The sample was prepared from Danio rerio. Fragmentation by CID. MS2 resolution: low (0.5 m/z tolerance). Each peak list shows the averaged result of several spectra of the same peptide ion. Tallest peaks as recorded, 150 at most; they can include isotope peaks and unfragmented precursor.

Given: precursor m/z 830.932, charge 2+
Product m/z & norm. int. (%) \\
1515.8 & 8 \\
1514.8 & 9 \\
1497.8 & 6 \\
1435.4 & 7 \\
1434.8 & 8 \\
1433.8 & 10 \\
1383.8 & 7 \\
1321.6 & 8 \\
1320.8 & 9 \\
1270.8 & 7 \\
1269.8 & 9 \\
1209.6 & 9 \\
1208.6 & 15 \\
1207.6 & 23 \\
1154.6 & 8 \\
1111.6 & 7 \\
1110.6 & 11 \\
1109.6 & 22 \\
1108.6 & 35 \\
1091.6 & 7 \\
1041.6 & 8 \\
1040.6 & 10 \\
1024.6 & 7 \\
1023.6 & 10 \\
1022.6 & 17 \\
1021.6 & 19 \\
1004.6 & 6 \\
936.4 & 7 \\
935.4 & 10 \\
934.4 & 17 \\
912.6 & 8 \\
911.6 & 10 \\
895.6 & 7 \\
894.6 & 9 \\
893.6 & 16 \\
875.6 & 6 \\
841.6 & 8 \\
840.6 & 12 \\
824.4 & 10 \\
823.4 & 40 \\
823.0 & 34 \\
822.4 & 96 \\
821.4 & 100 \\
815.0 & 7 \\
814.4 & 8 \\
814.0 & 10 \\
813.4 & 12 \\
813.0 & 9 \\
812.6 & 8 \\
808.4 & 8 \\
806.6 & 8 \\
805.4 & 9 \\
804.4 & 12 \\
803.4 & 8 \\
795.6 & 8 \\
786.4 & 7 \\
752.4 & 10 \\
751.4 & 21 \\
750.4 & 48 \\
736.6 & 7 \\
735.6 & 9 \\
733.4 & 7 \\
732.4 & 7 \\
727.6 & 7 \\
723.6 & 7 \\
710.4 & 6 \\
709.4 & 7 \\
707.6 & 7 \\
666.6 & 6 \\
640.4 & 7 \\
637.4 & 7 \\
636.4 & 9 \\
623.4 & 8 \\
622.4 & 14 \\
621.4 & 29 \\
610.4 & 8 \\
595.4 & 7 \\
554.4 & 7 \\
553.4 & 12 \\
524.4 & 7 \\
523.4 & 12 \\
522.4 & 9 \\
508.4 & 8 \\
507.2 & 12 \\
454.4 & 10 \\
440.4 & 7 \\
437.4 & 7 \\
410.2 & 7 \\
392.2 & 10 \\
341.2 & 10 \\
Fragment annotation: 392.2 y3 +NMK | 507.2 y4 +D | 621.4 y5 +N | 750.4 y6 +E | 821.4 y7 +A | 934.4 y8 +I | 1021.6 y9 +S | 1108.6 y10 +S | 1207.6 y11 +V | 1320.8 y12 +I | 1433.8 y13 +L | 341.2 b3 +VQL | 454.4 b4 +I | 553.4 b5 +V | 640.4 b6 +S | 727.6 b7 +S | 840.6 b8 +I | 911.6 b9 +A | 1040.6 b10 +E | 1154.6 b11 +N | 1269.8 b12 +D | 1383.8 b13 +N | 1514.8 b14 +M | 732.4 y6-H2O | 733.4 y6-NH3 | 803.4 y7-H2O | 804.4 y7-NH3 | 1091.6 y10-NH3 | 437.4 b4-NH3 | 709.4 b7-H2O | 893.6 b9-H2O | 1497.8 b14-NH3 | 812.6 a8 | 751.4 y6 isotope | 841.6 b8 isotope | 935.4 y8 isotope | 1041.6 b10 isotope | 1109.6 y10 isotope | 1208.6 y11 isotope | 1270.8 b12 isotope | 1434.8 y13 isotope | 1515.8 b14 isotope
Proposed peptide: VQLIVSSIAENDNMK - almost certain
Mods: none
Theoretical neutral mass: 1659.8502 Da
Bond coverage: 13 of 14
Order not shown by the fragments: V1-Q2